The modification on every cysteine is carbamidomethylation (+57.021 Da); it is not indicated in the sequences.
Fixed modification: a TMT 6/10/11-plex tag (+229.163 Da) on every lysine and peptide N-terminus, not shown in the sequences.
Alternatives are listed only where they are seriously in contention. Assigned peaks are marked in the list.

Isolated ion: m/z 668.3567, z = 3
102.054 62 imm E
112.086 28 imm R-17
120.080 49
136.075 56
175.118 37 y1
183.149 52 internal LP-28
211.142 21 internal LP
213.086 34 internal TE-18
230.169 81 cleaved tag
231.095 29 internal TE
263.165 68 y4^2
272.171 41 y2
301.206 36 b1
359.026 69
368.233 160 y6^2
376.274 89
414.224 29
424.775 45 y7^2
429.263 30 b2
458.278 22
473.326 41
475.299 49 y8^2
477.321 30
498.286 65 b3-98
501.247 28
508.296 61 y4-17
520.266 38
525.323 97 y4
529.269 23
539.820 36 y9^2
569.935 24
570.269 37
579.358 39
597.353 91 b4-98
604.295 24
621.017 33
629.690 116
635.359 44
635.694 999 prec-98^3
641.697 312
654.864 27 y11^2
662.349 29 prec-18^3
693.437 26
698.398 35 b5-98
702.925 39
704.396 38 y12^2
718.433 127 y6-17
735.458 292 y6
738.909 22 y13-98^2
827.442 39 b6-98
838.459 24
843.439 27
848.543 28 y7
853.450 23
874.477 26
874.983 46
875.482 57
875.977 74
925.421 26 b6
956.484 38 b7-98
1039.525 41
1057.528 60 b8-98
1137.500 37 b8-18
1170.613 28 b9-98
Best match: AQS[Phospho]VTEETLPIPRPR (99%)
PTMs: phosphorylation on S3
Chemical formula: C81[13C]4H145N23[15N]O29P
Calculated mass: 2002.0451 Da
Precursor error: +1.6 ppm
Share of listed intensity explained: 66%
Backbone bonds with an ion: 11 of 14
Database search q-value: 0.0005
Protein match: Capping protein, Arp2/3 and myosin-I linker protein 2 isoform X1 (carmil2, A0AC58HU45)
Residues: 1531-1545
Protein's organism: Danio rerio
Precursor neutral mass: 2002.048 Da
Order taken from the database: T5-E6, P10-I11, P12-R13

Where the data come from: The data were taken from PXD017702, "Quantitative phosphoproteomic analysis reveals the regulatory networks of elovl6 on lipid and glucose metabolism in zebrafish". Source organism: Danio rerio. Recorded for this sample: material: liver; extract: IMAC phosphopeptide enrichment; tmt mix: wild type and elovl6 knockout livers. Digestion enzyme: trypsin. The peptide ions were fragmented by HCD; the mass spectrometer was Q Exactive Plus.